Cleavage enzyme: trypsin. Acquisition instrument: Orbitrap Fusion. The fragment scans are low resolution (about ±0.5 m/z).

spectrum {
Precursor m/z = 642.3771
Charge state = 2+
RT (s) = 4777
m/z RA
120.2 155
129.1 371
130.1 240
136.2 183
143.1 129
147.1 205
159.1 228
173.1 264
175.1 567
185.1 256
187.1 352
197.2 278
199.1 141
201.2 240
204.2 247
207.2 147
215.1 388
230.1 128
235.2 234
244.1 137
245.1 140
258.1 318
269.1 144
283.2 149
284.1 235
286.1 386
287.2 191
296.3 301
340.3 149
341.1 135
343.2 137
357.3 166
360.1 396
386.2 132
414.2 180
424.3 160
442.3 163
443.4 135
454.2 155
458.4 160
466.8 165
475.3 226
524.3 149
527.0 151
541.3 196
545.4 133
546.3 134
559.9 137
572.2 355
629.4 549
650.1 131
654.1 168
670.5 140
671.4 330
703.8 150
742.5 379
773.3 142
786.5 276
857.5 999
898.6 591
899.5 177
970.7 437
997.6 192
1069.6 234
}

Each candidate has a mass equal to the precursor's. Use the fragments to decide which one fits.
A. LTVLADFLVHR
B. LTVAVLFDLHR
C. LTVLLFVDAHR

A, that is, LTVLADFLVHR.

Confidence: high
Fragment annotation: 120.2 is Imm-F | 175.1 is y1 | 187.1 is a2 | 215.1 is b2 | 286.1 is a3 | 296.3 is b3-H2O | 524.3 is y4 | 671.4 is y5 | 742.5 is b7-H2O | 786.5 is y6 | 857.5 is y7 | 970.7 is y8 | 1069.6 is y9